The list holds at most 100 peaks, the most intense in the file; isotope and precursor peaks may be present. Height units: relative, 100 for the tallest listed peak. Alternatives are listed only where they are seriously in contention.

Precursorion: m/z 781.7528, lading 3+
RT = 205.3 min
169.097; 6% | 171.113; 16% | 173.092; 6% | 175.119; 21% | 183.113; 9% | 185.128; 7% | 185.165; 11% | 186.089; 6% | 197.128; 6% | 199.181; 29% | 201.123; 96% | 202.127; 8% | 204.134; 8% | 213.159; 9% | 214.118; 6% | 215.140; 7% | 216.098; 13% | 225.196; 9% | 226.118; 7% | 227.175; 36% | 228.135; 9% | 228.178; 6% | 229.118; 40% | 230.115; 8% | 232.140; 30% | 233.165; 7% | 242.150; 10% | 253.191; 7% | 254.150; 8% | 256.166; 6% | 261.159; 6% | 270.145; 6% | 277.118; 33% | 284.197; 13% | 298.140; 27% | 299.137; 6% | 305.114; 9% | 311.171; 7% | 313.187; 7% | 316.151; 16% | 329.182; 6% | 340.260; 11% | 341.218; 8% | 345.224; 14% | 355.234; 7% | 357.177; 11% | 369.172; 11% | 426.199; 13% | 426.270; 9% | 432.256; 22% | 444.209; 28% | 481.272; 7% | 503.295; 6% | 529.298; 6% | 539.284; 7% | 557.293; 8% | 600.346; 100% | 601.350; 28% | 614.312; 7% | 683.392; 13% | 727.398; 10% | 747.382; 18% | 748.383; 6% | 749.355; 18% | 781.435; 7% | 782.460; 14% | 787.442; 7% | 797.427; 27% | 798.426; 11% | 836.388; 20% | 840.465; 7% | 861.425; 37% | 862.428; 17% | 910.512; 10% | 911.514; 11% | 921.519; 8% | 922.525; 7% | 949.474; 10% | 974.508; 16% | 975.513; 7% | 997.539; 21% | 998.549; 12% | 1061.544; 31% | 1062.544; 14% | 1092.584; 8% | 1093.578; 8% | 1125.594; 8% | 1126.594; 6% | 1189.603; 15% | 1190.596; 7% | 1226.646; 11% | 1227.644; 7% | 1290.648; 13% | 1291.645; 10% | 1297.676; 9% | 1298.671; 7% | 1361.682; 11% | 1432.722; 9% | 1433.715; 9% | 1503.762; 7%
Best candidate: DLSAGIGLLAAATQSLNM(+15.99)PASLGR
Match confidence: 0.99
PTMs: oxidation on M18 | Chemical formula: C99H171N29O34S | Calculated mass: 2342.2264 Da | Backbone bonds with an ion: 21 of 23 | Taxon: Taeniopygia guttata | Precursor neutral mass: 2342.237 Da | Order not fixed by the main ion series: D1-L2, A4-G5
Peak identities: 600.346 y6 | 201.123 a2 | 229.118 b2 | 861.425 y8 | 227.175 internal-LL | 1061.544 y10 | 232.140 y2 | 199.181 internal-LL-CO | 601.350 y6 isotope | 444.209 b5 | 797.427 y8-CH4SO | 298.140 b3-H2O | 432.256 y4 | 997.539 y10-CH4SO | 175.119 y1 | 747.382 y7 | 862.428 y8 isotope | 316.151 b3 | 171.113 internal-GI | 974.508 y9 | 1189.603 y11 | 345.224 y3 | 1062.544 y10 isotope | 426.199 b5-H2O | 284.197 internal-IGL | 216.098 internal-QS | 1290.648 y12 | 998.549 y10-CH4SO isotope | 1226.646 y12-CH4SO | 798.426 y8-CH4SO isotope | 1361.682 y13 | 911.514 b10 | 910.512 y9-CH4SO | 1291.645 y12 isotope | 727.398 b8 | 242.150 internal-AGI | 1432.722 y14 | 228.135 internal-LN | 1433.715 y14 isotope | 557.293 b6 | 341.218 internal-GIGL | 230.115 internal-TQ | 1125.594 y11-CH4SO | 202.127 a2 isotope | 185.128 internal-LA | 975.513 y9 isotope | 1227.644 y12-CH4SO isotope | 614.312 b7 | 355.234 internal-GLLA | 311.171 internal-QSL-H2O | 539.284 b6-H2O | 1503.762 y15 | 748.383 y7 isotope | 173.092 internal-AT | 329.182 internal-QSL | 1126.594 y11-CH4SO isotope | 228.178 internal-LL isotope | 529.298 a6 | 169.097 internal-PA | 214.118 internal-AAA | 503.295 y5 | 256.166 internal-LAA

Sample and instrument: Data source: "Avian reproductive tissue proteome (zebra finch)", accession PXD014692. Source species: Taeniopygia guttata. Conditions of this sample: run type: fraction series; extract: RIPA buffer protein extract, SDS-PAGE in-gel tryptic digest. Proteolysis: trypsin. Measured on Q Exactive (HCD).